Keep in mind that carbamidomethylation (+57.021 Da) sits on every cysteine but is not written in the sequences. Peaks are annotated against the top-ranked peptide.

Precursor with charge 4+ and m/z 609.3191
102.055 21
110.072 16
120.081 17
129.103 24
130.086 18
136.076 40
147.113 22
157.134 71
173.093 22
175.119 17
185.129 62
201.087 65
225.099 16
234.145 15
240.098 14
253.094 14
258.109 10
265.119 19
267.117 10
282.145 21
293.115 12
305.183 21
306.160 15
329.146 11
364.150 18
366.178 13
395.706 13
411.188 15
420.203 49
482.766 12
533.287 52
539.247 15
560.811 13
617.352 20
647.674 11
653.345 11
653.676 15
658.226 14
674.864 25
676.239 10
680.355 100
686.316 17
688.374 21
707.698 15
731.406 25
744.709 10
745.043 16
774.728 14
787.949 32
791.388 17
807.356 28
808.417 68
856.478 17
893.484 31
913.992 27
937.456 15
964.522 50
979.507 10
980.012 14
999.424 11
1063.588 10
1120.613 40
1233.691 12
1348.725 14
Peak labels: 147.113 = y1 +K | 234.145 = y2 +S | 305.183 = y3 +A | 893.484 = y8 | 964.522 = y9 +A | 482.766 = y9^2+ | 1063.588 = y10 +V | 1120.613 = y11 +G | 560.811 = y11^2+ | 1233.691 = y12 +I | 617.352 = y12^2+ | 1348.725 = y13 +D | 674.864 = y13^2+ | 731.406 = y14^2+ +I | 787.949 = y15^2+ +L | 856.478 = y16^2+ +H | 913.992 = y17^2+ +N[Deamidated] | 979.507 = y18^2+ +M | 653.345 = y18^3+ | 707.698 = y19^3+ +Y | 185.129 = b2 +IA | 129.103 = y1-H2O | 130.086 = y1-NH3 | 791.388 = b15-NH3^2+ | 157.134 = a2 | 173.093 = internal-AE-CO | 201.087 = internal-AE | 225.099 = internal-N[Deamidated]H-CO | 253.094 = internal-N[Deamidated]H | 265.119 = internal-EY-CO | 293.115 = internal-EY | 364.150 = internal-AEY | 366.178 = internal-N[Deamidated]HL | 102.055 = imm E | 110.072 = imm H | 120.081 = imm F | 136.076 = imm Y | 653.676 = y18^3+ M+1 | 980.012 = y18^2+ M+1
Proposed sequence: IAEYMN[Deamidated]HLIDIGVAGFRIDASK 0.50 or IAEYMN[Deamidated]HLIDIGVAGFRLDASK 0.50
I/L variants: identical fragment masses.
Precursor neutral mass: 2433.247 Da

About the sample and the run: Derived from Homo sapiens. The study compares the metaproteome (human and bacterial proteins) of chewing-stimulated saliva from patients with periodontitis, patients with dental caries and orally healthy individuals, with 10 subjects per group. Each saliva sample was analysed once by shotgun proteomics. Conditions of this sample: material: stimulated saliva; extract: LysC and trypsin digest; method: nano-LC C18 reversed phase, Q Exactive HF, top12 DDA HCD. Protease: trypsin. Peptides were fragmented with HCD.